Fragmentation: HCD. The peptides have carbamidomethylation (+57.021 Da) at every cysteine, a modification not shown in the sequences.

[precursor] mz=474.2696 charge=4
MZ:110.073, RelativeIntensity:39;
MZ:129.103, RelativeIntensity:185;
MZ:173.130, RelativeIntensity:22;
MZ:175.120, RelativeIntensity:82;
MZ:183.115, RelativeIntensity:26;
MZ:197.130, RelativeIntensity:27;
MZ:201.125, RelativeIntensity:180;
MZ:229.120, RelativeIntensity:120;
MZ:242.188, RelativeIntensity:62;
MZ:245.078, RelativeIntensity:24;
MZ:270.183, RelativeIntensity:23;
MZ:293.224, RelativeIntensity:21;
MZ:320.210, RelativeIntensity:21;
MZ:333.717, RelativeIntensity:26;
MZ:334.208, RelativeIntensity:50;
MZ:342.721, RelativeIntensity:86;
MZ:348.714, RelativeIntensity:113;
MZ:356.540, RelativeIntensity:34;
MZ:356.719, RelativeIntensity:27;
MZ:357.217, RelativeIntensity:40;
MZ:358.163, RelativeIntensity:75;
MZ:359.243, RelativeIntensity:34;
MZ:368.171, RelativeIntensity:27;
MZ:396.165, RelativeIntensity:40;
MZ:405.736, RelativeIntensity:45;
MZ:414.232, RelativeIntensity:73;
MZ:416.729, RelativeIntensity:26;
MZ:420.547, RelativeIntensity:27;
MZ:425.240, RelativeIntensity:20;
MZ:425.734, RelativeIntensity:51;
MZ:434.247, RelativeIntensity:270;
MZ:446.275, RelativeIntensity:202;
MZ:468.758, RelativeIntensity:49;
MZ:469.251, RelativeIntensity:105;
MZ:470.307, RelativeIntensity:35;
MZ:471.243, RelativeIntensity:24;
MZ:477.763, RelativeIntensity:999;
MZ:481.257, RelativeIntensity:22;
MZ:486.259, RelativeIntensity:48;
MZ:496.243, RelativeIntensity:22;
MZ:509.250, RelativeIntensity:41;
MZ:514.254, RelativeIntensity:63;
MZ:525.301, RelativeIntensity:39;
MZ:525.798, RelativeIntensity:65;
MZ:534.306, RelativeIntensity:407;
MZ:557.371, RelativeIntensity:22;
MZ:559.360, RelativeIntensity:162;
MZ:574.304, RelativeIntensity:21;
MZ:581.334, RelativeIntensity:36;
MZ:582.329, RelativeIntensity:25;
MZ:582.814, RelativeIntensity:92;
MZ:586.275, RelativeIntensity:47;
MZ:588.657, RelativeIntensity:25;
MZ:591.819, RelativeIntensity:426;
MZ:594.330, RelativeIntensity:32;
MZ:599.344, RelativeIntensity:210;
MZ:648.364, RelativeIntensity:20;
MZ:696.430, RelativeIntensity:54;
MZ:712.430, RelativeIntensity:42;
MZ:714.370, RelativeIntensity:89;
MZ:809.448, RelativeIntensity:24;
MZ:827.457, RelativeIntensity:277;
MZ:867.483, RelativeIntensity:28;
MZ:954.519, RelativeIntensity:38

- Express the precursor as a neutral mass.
  From (m/z − 1.00728) × 4 we get 1893.049 Da.

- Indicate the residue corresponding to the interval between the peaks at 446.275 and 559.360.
  The observed gap, 113.085, agrees with the residue mass of leucine or isoleucine (L/I), 113.084.

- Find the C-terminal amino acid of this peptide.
  Arginine, i.e. R.

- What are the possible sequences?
  IKLDELDLSGNHLSAIR
Est. probability: 99%
Other contenders: -

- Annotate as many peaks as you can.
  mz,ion
477.763,y9^2+
591.819,y11^2+
534.306,y10^2+
827.457,b7
434.247,y8^2+
599.344,b5
446.275,y4
201.125,int. LS
559.360,y5
229.120,int. LD
348.714,y6^2+
469.251,y9-17^2+
582.814,y11-18^2+
175.120,y1
358.163,int. LDE
414.232,b7^2+
525.798,y10-17^2+
242.188,b2
425.734,y8-17^2+
468.758,y9-18^2+
486.259,int. KLDE
405.736,y7^2+
712.430,b6
357.217,int. KLD
396.165,int. SGNH
110.073,imm(H)
525.301,y10-18^2+
954.519,y9
581.334,b5-18
356.540,y10^3+
359.243,y3
594.330,y16^3+
867.483,y8
356.719,b6^2+
183.115,int. LS-18
809.448,b7-18
245.078,int. DE
173.130,int. LS-28
648.364,y12^2+
425.240,y8-18^2+

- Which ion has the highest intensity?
  What appears at m/z 477.763 is y9^2+, namely the last 9 residues (SGNHLSAIR), charge 2+.

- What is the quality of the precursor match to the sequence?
  The m/z calculates to 474.2653, so the error is +9.1 ppm.

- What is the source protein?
  Leucine-rich repeat-containing protein 4C (LRRC4C, Q9HCJ2), residues 219 to 235.